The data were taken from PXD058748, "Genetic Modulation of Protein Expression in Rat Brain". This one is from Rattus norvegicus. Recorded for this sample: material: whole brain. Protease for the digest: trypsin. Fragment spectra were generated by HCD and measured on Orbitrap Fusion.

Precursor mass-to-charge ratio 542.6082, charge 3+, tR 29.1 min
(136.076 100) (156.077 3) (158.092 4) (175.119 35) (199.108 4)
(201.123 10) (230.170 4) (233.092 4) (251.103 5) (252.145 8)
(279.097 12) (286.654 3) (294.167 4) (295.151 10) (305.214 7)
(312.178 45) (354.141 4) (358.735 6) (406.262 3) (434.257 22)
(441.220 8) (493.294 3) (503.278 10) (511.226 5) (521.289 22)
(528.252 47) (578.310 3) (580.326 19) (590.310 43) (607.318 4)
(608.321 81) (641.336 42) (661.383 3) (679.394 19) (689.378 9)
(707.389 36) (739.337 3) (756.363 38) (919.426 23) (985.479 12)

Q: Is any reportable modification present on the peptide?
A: Yes. Modification entry: a TMTpro tag on the N-terminus.

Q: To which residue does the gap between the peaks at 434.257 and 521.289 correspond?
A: For a gap of 87.032, the match is serine (S), with residue mass 87.032.

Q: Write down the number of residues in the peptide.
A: A total of 11 residues.

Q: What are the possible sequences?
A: {"(+304.21)-ESSVYDISEHR": 0.99}

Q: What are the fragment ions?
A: y1 (175.119), y2 (312.178), y3 (441.220), y4 (528.252), y5 (641.336), y6 (756.363), y7 (919.426), b1 (434.257), b2 (521.289), b3 (608.321), b4 (707.389), b6 (985.479), y1-NH3 (158.092), y2-H2O (294.167), y2-NH3 (295.151), y4-NH3 (511.226), y6-NH3 (739.337), b2-H2O (503.278), b3-H2O (590.310), b4-H2O (689.378), a1 (406.262), a2 (493.294), a3 (580.326), a4 (679.394), internal IS (201.123), internal YD-CO (251.103), internal YD (279.097), internal SEH (354.141), imm Y (136.076), tag ion (305.214)